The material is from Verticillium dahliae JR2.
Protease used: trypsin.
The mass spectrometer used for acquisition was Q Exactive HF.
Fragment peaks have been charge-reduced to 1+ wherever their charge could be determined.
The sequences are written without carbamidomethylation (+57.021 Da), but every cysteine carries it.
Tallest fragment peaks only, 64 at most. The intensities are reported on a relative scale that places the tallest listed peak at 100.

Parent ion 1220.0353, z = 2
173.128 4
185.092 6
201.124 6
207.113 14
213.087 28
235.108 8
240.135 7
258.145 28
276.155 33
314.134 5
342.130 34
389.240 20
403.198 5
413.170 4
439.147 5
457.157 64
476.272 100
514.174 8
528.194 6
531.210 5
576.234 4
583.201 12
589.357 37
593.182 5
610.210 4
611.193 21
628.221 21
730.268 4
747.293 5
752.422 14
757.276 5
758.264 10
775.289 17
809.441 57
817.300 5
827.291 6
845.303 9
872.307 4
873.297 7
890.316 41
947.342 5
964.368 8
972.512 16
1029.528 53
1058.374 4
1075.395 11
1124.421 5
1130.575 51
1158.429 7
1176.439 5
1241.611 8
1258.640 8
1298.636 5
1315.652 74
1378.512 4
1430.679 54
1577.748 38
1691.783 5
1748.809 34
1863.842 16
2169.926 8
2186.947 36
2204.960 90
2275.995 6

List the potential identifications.
YAPDEDGNFN[Deamidated]GQTGYGYISIEK
Conf.: secure

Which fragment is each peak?
276.155 = y2, 389.240 = y3, 476.272 = y4, 589.357 = y5, 752.422 = y6, 809.441 = y7, 972.512 = y8, 1029.528 = y9, 1130.575 = y10, 1258.640 = y11, 1315.652 = y12, 1430.679 = y13, 1577.748 = y14, 1691.783 = y15, 1748.809 = y16, 1863.842 = y17, 2204.960 = y20, 2275.995 = y21, 235.108 = b2, 576.234 = b5, 1124.421 = b10, 258.145 = y2-H2O, 1241.611 = y11-NH3, 1298.636 = y12-NH3, 2186.947 = y20-H2O, 730.268 = b7-H2O, 845.303 = b8-NH3, 207.113 = a2, 173.128 = int IS-CO, 185.092 = int PD-CO, 201.124 = int IS, 213.087 = int PD, 342.130 = int PDE, 413.170 = int APDE, 457.157 = int PDED, 628.221 = int PDEDGN

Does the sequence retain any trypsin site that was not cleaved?
No missed sites.

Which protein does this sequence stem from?
Gfo/Idh/MocA-like oxidoreductase N-terminal domain-containing protein (BJF96_g6071, A0A2J8C1F0), residues 335 to 356.

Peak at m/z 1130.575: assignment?
Peak m/z 1130.575 -> y10: the last 10 residues (TGYGYISIEK), charge 1+.

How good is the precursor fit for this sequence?
Using the theoretical m/z of 1220.0348, one obtains an error of +0.4 ppm.